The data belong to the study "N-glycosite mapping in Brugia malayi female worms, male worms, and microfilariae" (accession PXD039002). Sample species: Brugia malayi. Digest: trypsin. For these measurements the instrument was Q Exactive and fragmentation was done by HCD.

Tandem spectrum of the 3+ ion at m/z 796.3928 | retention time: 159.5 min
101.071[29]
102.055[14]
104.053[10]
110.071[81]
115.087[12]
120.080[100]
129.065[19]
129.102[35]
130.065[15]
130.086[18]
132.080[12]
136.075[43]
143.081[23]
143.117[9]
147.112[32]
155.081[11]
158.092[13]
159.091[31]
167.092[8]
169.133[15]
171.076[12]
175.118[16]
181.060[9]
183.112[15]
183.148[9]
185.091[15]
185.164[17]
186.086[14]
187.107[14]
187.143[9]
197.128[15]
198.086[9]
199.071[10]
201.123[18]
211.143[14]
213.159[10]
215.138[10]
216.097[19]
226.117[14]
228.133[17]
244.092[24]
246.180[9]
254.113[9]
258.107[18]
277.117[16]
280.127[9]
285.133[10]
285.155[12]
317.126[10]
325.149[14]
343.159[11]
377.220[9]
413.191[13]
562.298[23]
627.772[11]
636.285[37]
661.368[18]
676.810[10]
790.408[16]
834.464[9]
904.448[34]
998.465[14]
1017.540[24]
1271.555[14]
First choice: NTQEFHQLASDVINEVNAMVK
Certainty: 99%
Lower-ranked matches: none
Calculated mass: 2386.1587 Da | Mass error: -0.9 ppm | Backbone bonds with an ion: 11 of 20 | Order taken from the database: N1-T2, Q3-L8, A9-D11, N17-A18
Explained peaks: Imm-Q 101.07, Imm-E 102.06, Imm-M 104.05, Imm-H 110.07, Imm-F 120.08, y(1)-H2O 129.10, y(1)-NH3 130.09, y(1) 147.11, internal-NA-CO 158.09, internal-VI-CO 185.16, internal-NA 186.09, b(2)-H2O 198.09, b(2)-NH3 199.07, internal-VI 213.16, b(2) 216.10, internal-IN 228.13, internal-NE 244.09, y(2) 246.18, internal-QE 258.11, internal-EF 277.12, internal-FH 285.13, internal-VNA 285.16, internal-NAM 317.13, internal-NEV-H2O 325.15, internal-NEV 343.16, y(3) 377.22, internal-FHQ 413.19, y(5) 562.30, b(11)-NH3^2+ 627.77, b(11)^2+ 636.29, y(6) 661.37, b(12)-H2O^2+ 676.81, y(7) 790.41, y(8) 904.45, b(8) 998.47, y(9) 1017.54, b(11) 1271.56